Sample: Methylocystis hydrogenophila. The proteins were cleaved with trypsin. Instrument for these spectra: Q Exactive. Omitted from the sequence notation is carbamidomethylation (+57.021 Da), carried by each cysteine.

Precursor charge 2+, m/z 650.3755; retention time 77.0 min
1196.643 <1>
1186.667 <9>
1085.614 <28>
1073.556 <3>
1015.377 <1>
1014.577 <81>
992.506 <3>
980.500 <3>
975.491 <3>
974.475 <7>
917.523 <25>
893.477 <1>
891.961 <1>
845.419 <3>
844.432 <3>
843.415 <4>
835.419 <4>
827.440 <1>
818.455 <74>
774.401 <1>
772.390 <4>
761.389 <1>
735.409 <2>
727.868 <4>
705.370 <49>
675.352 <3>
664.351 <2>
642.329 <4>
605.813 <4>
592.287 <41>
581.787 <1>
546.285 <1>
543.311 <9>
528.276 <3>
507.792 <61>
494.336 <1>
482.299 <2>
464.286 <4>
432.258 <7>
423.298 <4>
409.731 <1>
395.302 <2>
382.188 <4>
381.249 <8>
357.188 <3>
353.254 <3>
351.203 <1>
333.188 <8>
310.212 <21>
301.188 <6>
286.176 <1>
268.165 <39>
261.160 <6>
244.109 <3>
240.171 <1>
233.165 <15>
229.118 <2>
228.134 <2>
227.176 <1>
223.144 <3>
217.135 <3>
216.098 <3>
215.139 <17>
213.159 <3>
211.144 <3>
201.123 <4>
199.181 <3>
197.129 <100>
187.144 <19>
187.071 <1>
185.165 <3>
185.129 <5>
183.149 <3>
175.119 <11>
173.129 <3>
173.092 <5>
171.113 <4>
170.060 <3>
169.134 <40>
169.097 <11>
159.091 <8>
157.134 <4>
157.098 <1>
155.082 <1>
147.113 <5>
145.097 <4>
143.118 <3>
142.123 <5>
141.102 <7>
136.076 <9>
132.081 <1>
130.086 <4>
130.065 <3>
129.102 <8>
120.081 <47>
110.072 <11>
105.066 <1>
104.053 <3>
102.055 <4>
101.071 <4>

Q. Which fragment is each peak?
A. y1 175.12, y3 333.19, y4 432.26, y5 592.29, y6 705.37, y7 818.46, y7^2 409.73, y8 917.52, y9 1014.58, y9^2 507.79, y10 1085.61, y10^2 543.31, y11 1186.67, b2 215.14, b3 286.18, b5 482.30, b2-H2O 197.13, b3-H2O 268.17, b5-H2O 464.29, a2 187.14, int VG-CO 129.10, int AP-CO 141.10, int TA-CO 145.10, int TA-H2O 155.08, int VG 157.10, int AP 169.10, int TA 173.09, int VL-CO 185.17, int LI-CO 199.18, int VL 213.16, int LI 227.18, int PVL 310.21, int APVL 381.25, int PVLI 423.30

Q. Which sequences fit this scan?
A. ITAPVLICVGTR
Probability: 99%

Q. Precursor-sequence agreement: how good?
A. Referenced to the computed m/z of 650.3763, the error is -1.2 ppm.

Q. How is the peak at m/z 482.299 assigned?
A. The annotation at m/z 482.299 is b5, which stands for the first 5 residues (ITAPV), charge 1+.

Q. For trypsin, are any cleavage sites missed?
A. Missed sites: 0.

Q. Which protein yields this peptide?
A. Alpha/beta hydrolase (F7D13_12550, A0ABX6EJB1, Methylocystis rosea), residues 196 to 207 (shared; other genes: 1).